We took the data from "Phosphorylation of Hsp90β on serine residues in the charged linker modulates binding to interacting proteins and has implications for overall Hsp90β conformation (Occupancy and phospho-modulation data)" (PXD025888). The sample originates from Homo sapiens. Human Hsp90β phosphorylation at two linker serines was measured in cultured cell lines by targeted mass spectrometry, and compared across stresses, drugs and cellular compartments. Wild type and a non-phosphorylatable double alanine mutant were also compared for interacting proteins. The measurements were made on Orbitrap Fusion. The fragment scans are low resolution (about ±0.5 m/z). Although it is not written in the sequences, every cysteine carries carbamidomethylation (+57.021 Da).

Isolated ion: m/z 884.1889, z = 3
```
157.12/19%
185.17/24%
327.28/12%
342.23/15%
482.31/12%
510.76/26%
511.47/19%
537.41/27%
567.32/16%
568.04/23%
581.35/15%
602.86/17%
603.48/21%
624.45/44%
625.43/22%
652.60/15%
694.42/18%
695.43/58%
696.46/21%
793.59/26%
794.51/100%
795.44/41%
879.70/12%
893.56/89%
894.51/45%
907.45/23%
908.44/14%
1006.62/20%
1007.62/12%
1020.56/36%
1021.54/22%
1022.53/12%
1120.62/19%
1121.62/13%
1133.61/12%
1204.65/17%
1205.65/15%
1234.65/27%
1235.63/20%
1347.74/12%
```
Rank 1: SPPAEVLVNIIAVLNNLVVASPIAAR[Label:13C(6)15N(4)]
Confidence: 98%
Runners-up: none close
Modifications: a heavy SILAC label on R26; Molecular formula: C114[13C]6H206N28[15N]4O34; Matched intensity: 91%; Bond coverage: 19 of 25; From protein: Plakophilin-3 (PKP3, Q9Y446); Protein positions: 712-737; Precursor neutral mass: 2649.545 Da; Order not fixed by the main ion series: S1-E5, P22-I23
Assignments:
```
157.12/19% <a2>
185.17/24% <y1>
327.28/12% <y3>
342.23/15% <n/a>
482.31/12% <b5>
510.76/26% <b10^2>
511.47/19% <n/a>
537.41/27% <y5>
567.32/16% <b11^2>
568.04/23% <n/a>
581.35/15% <b6>
602.86/17% <b12^2>
603.48/21% <n/a>
624.45/44% <y6>
625.43/22% <y6 13C>
652.60/15% <b13^2>
694.42/18% <b7>
695.43/58% <y7>
696.46/21% <y7 13C>
793.59/26% <b8>
794.51/100% <y8>
795.44/41% <y8 13C>
879.70/12% <b17^2>
893.56/89% <y9>
894.51/45% <y9 13C>
907.45/23% <b9>
908.44/14% <b9 13C>
1006.62/20% <y10>
1007.62/12% <y10 13C>
1020.56/36% <b10>
1021.54/22% <b10 13C>
1022.53/12% <n/a>
1120.62/19% <y11>
1121.62/13% <y11 13C>
1133.61/12% <b11>
1204.65/17% <b12>
1205.65/15% <b12 13C>
1234.65/27% <y12>
1235.63/20% <y12 13C>
1347.74/12% <y13>
```